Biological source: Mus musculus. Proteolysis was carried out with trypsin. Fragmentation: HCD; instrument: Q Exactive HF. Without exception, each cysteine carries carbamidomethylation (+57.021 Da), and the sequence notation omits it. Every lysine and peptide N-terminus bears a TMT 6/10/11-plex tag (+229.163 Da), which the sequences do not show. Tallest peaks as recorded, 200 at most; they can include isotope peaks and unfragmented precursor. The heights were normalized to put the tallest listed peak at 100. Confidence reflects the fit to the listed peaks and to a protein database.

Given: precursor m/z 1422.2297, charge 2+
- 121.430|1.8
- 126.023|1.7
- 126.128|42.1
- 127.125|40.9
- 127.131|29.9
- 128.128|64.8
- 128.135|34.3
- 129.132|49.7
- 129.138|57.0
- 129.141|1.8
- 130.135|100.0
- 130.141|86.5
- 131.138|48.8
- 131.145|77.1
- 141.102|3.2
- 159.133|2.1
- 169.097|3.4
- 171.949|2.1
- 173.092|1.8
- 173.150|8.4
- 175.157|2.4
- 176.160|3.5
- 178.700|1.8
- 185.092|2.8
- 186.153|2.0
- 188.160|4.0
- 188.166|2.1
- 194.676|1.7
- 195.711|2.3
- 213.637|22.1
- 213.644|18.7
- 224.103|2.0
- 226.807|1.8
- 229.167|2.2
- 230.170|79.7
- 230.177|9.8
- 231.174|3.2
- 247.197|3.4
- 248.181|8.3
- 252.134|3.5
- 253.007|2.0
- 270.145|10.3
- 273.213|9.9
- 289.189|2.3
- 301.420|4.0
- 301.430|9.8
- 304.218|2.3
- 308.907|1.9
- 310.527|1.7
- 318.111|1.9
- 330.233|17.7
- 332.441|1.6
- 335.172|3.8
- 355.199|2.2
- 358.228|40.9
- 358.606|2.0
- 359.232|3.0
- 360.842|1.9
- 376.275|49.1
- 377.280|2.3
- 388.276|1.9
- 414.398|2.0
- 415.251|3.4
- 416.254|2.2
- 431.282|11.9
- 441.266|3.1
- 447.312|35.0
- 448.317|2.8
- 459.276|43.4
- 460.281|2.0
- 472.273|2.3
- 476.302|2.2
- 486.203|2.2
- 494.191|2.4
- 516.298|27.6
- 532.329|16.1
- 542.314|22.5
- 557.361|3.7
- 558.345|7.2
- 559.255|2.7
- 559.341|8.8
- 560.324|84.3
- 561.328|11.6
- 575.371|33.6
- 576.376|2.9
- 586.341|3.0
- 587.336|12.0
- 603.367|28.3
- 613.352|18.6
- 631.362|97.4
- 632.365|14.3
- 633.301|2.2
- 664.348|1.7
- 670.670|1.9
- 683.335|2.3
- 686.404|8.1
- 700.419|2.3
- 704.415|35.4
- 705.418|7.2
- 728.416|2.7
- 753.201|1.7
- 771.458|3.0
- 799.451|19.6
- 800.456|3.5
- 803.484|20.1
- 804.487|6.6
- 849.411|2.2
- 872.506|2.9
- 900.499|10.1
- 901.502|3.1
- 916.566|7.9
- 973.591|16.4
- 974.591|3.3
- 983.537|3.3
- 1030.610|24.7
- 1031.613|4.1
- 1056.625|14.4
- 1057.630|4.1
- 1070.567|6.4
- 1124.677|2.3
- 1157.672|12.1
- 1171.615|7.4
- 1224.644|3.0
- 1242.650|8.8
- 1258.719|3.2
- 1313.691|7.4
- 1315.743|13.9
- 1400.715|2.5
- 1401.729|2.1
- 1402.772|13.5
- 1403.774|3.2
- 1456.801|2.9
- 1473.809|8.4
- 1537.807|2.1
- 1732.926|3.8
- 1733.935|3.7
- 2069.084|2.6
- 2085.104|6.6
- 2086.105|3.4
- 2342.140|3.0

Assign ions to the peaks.
376.275 → y1
447.312 → y2
575.371 → y3
704.415 → y4
803.484 → y5
916.566 → y6
973.591 → y7
1537.807 → y13
358.228 → b1
459.276 → b2
560.324 → b3
631.362 → b4
728.416 → b5
799.451 → b6
900.499 → b7
557.361 → y3-H2O
558.345 → y3-NH3
686.404 → y4-H2O
1056.625 → y8-CH4SO
1157.672 → y9-CH4SO
1258.719 → y10-CH4SO
1315.743 → y11-CH4SO
1402.772 → y12-CH4SO
1473.809 → y13-CH4SO
1732.926 → y16-CH4SO
441.266 → b2-H2O
542.314 → b3-H2O
613.352 → b4-H2O
983.537 → b8-CH4SO
1070.567 → b9-CH4SO
1171.615 → b10-CH4SO
1242.650 → b11-CH4SO
1313.691 → b12-CH4SO
1400.715 → b13-CH4SO
330.233 → a1
431.282 → a2
532.329 → a3
603.367 → a4
700.419 → a5
771.458 → a6
872.506 → a7
141.102 → internal AP-CO
169.097 → internal AP
173.092 → internal TA
252.134 → internal TAP-H2O
270.145 → internal TAP
230.170 → tag ion
126.128 → tag reporter
127.125 → tag reporter
127.131 → tag reporter
128.128 → tag reporter
128.135 → tag reporter
129.132 → tag reporter
129.138 → tag reporter
129.141 → tag reporter
130.135 → tag reporter
130.141 → tag reporter
131.138 → tag reporter
131.145 → tag reporter
231.174 → tag ion iso1
359.232 → b1 iso1
377.280 → y1 iso1
448.317 → y2 iso1
460.281 → b2 iso1
561.328 → b3 iso1
576.376 → y3 iso1
632.365 → b4 iso1
705.418 → y4 iso1
800.456 → b6 iso1
804.487 → y5 iso1
901.502 → b7 iso1
974.591 → y7 iso1
1057.630 → y8-CH4SO iso1
1401.729 → b13-CH4SO iso1
1403.774 → y12-CH4SO iso1
1733.935 → y16-CH4SO iso1

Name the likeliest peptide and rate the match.
  QTTAPATM[Oxidation]STAASGTTM[Oxidation]GLVEQAK: 99%

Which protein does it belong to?
Calcium/calmodulin-dependent protein kinase type II subunit beta (Camk2b, P28652), residues 319 to 342.